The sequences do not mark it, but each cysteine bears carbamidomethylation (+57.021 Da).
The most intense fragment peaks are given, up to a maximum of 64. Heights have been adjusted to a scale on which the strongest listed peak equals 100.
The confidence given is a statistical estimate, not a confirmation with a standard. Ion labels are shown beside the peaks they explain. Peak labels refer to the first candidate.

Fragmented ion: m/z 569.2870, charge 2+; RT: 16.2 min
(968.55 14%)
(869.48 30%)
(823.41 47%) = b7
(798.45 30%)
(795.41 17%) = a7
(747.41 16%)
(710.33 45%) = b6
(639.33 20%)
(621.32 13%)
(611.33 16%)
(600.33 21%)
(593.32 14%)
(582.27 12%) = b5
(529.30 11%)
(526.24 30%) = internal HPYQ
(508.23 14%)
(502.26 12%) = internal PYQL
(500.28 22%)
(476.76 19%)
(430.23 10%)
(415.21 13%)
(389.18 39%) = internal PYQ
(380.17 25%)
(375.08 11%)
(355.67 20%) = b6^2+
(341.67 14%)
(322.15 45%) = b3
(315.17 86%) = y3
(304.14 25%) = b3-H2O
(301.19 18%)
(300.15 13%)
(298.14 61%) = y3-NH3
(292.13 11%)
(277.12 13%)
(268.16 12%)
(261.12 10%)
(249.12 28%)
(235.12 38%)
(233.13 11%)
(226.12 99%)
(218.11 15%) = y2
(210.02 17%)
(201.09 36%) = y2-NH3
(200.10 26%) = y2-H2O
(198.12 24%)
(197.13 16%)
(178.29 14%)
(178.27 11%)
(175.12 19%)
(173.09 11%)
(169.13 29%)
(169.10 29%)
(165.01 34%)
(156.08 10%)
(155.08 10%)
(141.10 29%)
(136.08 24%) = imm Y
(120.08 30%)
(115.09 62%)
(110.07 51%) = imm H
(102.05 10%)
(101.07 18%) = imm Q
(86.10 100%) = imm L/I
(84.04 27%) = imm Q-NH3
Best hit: SPHPYQLPQA, 0.99
Chemical formula: C52H76N14O15
Error: -1.8 ppm
Intensity explained: 44%
Bond coverage: 5 of 9
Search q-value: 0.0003
Observed mass: 1136.559 Da

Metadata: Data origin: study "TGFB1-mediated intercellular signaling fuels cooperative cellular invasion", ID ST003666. The sample material stems from Homo sapiens. Sample conditions: material: conditioned medium; strain: follower subpopulation. Protease for the digest: trypsin. The mass spectrometer used was Thermo Orbitrap Fusion Lumos Tribrid, with HCD as the fragmentation method.